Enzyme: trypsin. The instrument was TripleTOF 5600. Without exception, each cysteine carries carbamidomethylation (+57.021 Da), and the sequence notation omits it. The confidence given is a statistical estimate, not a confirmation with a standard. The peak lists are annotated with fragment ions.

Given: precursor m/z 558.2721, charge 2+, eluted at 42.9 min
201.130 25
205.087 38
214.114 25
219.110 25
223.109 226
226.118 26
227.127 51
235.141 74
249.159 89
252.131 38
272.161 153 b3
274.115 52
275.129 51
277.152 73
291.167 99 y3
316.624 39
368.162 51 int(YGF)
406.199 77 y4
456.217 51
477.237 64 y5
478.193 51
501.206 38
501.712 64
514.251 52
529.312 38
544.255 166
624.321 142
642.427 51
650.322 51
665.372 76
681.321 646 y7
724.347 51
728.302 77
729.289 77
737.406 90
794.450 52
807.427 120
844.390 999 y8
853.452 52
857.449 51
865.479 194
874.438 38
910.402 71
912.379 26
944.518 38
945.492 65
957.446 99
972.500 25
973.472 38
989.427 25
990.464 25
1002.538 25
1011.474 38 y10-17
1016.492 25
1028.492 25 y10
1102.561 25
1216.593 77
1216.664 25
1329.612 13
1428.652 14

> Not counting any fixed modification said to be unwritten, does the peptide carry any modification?
Modifications to report: none.

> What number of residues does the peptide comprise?
It has 11 residues.

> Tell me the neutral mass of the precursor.
Multiplying (m/z − 1.00728) by 2 gives a neutral mass of 1114.530 Da.

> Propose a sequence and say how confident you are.
SAIYGFADSGK
ID confidence: 99%

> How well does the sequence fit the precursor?
The theoretical value, m/z 558.2720, yields a relative error of +0.1 ppm.

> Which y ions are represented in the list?
y3, y4, y5, y7, y8 and y10.

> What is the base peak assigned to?
m/z 844.390, ion y8, the last 8 residues (YGFADSGK), charge 1+.

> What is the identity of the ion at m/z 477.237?
At m/z 477.237 the ion is y5, which denotes the last 5 residues (ADSGK), charge 1+.